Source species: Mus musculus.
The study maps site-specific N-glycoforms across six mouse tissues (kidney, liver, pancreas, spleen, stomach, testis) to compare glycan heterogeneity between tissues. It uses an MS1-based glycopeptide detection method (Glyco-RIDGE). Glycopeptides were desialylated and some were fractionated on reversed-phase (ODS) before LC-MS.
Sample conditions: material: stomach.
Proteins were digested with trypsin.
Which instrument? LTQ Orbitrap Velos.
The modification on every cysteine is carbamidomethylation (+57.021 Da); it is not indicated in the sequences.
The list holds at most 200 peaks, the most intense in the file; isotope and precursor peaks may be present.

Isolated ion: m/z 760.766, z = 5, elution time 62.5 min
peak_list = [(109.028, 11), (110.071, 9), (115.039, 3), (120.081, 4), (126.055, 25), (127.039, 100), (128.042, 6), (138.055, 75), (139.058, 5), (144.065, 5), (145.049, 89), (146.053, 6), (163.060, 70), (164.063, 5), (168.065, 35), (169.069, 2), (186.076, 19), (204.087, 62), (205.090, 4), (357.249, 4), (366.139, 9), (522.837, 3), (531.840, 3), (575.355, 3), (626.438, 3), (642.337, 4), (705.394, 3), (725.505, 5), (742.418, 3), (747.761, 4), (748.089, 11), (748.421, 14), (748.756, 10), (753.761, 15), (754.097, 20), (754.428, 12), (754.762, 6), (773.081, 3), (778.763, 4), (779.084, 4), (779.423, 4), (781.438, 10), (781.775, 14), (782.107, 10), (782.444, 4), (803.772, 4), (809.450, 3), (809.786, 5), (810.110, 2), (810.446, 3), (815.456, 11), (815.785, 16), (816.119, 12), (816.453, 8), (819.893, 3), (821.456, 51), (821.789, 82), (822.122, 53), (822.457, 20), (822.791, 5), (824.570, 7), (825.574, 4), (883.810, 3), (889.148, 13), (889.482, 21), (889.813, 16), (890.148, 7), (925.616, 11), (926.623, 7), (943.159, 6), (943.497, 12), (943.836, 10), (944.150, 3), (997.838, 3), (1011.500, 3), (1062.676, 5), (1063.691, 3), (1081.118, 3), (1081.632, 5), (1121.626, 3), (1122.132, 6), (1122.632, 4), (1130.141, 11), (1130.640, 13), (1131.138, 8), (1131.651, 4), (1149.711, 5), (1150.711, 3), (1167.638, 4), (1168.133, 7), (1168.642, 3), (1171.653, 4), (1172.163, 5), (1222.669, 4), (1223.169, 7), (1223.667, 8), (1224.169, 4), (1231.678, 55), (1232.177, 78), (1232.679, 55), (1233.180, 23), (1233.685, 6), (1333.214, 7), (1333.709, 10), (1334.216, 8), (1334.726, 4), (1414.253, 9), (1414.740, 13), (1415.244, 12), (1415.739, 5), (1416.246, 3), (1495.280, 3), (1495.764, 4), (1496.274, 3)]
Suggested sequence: WDRIAPASN(HexNAc2Hex7)VSHTVVLRPLK
ID confidence: fairly high
PTMs: an N-glycan of composition HexNAc2Hex7 on N9
Calculated mass: 3798.7933 Da
Bonds covered: 9 of 19
Organism: Mus musculus
Marked peaks:
Y1(3+)+i: 821.789
Y1(2+)+i: 1232.177
HexNAc fragment: 138.055
HexNAc: 204.087
Y1(2+)+2i: 1232.679
Y1(2+): 1231.678
Y1(3+)+2i: 822.122
Y1(3+): 821.456
HexNAc-2H2O: 168.065
Y1(2+)+3i: 1233.180
Y2(3+)+i: 889.482
Y1(3+)+3i: 822.457
Y0(3+)+i: 754.097
HexNAc-H2O: 186.076
Y2(3+)+2i: 889.813
Y0(3+): 753.761
Y0(2+)+i: 1130.640
Y2(3+): 889.148
Y0(3+)+2i: 754.428
b17-NH3(2+): 943.497
y8: 925.616
Y0(2+): 1130.141
Y2(2+)+i: 1333.709
HexHexNAc: 366.139
Imm-H: 110.071
Y3(2+): 1414.253
Y0(2+)+2i: 1131.138
Y2(2+)+2i: 1334.216
Y2(3+)+3i: 890.148
Y2(2+): 1333.214
y7: 824.570
y8+i: 926.623
Y3(3+): 943.159
Y0(3+)+3i: 754.762
y10: 1149.711
y9: 1062.676
y6: 725.505
HexNAc fragment+i: 139.058
HexNAc fragment: 144.065
b5: 642.337
HexNAc+i: 205.090
y3: 357.249
Y2(2+)+3i: 1334.726
y7+i: 825.574
Y4(2+): 1495.280
y5: 626.438
y9(2+): 531.840
y10(2+): 575.355
y10+i: 1150.711
y9-H2O(2+): 522.837
b9: 1011.500
HexNAc-2H2O+i: 169.069